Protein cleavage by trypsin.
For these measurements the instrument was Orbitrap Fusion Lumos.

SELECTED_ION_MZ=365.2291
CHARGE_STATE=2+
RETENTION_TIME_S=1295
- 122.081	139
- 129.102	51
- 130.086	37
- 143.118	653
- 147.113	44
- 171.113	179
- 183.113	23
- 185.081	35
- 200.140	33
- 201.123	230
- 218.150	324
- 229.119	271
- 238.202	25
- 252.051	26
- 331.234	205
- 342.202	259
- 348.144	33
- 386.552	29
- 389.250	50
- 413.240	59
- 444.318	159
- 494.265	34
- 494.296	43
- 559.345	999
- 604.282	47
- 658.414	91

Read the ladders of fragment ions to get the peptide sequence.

The precursor at m/z 365.2291 with charge 2+ has a neutral mass of 728.444 Da.

y series, reading in from the C-terminus, initial value water plus a proton (19.018):
y1 147.113: +128.095 = K
y2 218.150: +71.037 = A
y3 331.234: +113.084 = L/I
y4 444.318: +113.084 = L/I
y5 559.345: +115.027 = D
y6 658.414: +99.069 = V
From the last y ion to the intact peptide (MH+): 71.04 = A

Peptide matched to the spectrum: AVDILAK, computed mass 728.443 Da. These steps cannot tell L from I.

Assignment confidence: 98%
Peak labels: y1-H2O (129.102), y1-NH3 (130.086), a2 (143.118), y1 (147.113), b2 (171.113), y2-H2O (200.140), y2-NH3 (201.123), y2 (218.150), int DI (229.119), y3 (331.234), int DIL (342.202), int DILA (413.240), y4 (444.318), b5-H2O (494.296), y5 (559.345), y6 (658.414)